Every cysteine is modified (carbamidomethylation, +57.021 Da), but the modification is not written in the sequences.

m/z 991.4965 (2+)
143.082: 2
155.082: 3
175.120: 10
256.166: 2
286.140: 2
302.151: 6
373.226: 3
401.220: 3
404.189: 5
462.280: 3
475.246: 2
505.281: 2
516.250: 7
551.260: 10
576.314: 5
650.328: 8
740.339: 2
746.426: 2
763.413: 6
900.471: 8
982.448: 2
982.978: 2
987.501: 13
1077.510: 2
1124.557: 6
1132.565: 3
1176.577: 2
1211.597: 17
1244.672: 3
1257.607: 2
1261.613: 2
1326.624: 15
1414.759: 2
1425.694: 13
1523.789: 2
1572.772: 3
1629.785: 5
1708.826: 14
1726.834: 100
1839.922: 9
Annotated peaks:
y1: 175.12
y4: 404.19
y5: 551.26
y6: 650.33
y7: 763.41
y8: 900.47
y9: 987.50
y10: 1124.56
y11: 1211.60
y12: 1326.62
y13: 1425.69
y14: 1572.77
y15: 1629.79
y16: 1726.83
y17: 1839.92
b2: 143.08
b3: 256.17
y16-H2O: 1708.83
int(PG): 155.08
int(PGF): 302.15
int(PGFV): 401.22
int(HSHL): 475.25
int(PGFVD): 516.25
Candidates:
#1 AALPGFVDSHSHLVFGGDR, probability 0.99
PTMs: none
Precursor mass error: -1.1 ppm
Backbone bonds with an ion: 15 of 18
Protein: Imidazolonepropionase (hutI, A0ABY3Z533)
Protein positions: 75-93
Precursor neutral mass: 1980.978 Da
Order not shown by the fragments: G16-D18

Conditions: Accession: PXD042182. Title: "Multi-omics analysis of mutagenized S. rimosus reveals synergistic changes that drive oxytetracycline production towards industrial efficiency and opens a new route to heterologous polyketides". The sample was prepared from Streptomyces rimosus subsp. rimosus. Sample conditions: material: cells. Digestion was done with trypsin. The mass spectrometer used for acquisition was Q Exactive HF. Fragments with a clear isotope pattern were recalculated as singly charged ions.